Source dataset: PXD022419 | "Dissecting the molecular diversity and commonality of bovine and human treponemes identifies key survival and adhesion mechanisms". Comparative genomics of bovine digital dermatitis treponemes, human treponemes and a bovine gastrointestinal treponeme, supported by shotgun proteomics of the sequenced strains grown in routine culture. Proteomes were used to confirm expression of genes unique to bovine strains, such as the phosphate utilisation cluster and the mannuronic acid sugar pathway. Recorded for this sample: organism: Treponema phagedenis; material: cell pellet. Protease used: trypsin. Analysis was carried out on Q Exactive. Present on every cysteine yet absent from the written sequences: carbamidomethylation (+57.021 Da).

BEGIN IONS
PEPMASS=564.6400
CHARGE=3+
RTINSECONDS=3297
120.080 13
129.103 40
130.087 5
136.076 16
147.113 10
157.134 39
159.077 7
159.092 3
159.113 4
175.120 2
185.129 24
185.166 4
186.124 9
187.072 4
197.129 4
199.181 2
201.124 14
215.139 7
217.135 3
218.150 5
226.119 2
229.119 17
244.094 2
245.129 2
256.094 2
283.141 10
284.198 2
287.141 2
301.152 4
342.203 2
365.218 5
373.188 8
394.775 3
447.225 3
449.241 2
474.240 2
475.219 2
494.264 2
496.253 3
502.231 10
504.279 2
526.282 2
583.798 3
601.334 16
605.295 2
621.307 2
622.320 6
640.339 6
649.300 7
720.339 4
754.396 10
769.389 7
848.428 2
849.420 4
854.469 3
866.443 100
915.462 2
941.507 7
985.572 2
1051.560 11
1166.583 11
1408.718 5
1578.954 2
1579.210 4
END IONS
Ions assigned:
147.113 → y1
218.150 → y2
365.218 → y3
494.264 → y4
622.320 → y5
769.389 → y6
866.443 → y7
1051.560 → y9
526.282 → y9^2+
1166.583 → y10
583.798 → y10^2+
640.339 → y11^2+
1408.718 → y12
754.396 → y13^2+
185.129 → b2
284.198 → b3
129.103 → y1-18
130.087 → y1-17
201.124 → y2-17
605.295 → y5-17
848.428 → y7-18
849.420 → y7-17
157.134 → a2
186.124 → internal GK
217.135 → internal PF-28
229.119 → internal VE
245.129 → internal PF
301.152 → internal DGK
342.203 → internal LVE
373.188 → internal PFQ
502.231 → internal PFQE
649.300 → internal PFQEF
720.339 → internal PFQEFA
120.080 → imm(F)
Proposed sequence: ALVELDGKPFQEFAK, 99%
Modifications: none | Molecular formula: C79H122N18O23 | Explained intensity: 76% | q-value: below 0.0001 | From protein: Pyrophosphate--fructose 6-phosphate 1-phosphotransferase (pfp, A0A0B7GS32) | Precursor neutral mass: 1690.898 Da